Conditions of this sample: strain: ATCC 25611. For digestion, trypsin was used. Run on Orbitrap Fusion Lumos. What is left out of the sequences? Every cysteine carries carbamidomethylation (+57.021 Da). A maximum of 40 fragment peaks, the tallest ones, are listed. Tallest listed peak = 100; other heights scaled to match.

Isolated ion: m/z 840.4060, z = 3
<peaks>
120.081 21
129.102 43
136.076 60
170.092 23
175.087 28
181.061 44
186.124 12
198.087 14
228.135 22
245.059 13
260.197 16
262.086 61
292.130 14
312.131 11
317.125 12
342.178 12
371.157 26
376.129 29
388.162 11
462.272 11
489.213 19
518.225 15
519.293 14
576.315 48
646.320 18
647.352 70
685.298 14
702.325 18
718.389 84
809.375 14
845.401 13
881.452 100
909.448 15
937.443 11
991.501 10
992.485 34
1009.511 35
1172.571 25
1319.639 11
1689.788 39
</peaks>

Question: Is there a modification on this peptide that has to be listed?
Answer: Yes, report oxidation on M2 and oxidation on W20.

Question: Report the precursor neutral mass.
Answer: (m/z − 1.00728) × 3 = 2518.196 Da.

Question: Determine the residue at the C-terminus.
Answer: Lysine, K.

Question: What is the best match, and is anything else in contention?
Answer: NM(+15.99)NLNVKPGTDFYQYAAGGW(+15.99)LK
Confidence: good, 90%

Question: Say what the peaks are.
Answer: 120.081 = immonium F, 129.102 = y(1)-H2O, 136.076 = immonium Y, 198.087 = b(2)-CH4SO, 228.135 = internal-NL, 245.059 = b(2)-NH3, 260.197 = y(2), 262.086 = b(2), 292.130 = internal-YQ, 312.131 = b(3)-CH4SO, 317.125 = internal-GGW(+15.99), 342.178 = internal-NLN, 371.157 = internal-PGTD, 376.129 = b(3), 388.162 = internal-AGGW(+15.99), 462.272 = y(3), 489.213 = b(4), 518.225 = internal-PGTDF, 519.293 = y(4), 576.315 = y(5), 647.352 = y(6), 685.298 = b(6)-NH3, 702.325 = b(6), 718.389 = y(7), 845.401 = y(15)(2+), 881.452 = y(8), 909.448 = y(16)(2+), 992.485 = y(9)-NH3, 1009.511 = y(9), 1172.571 = y(10), 1319.639 = y(11), 1689.788 = y(15)

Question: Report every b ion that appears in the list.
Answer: b2, b3, b4 and b6.

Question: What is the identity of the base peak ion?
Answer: That peak, m/z 881.452, is y(8): the last 8 residues (YAAGGWLK), charge 1+.

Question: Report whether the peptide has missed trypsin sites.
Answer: Count: 0.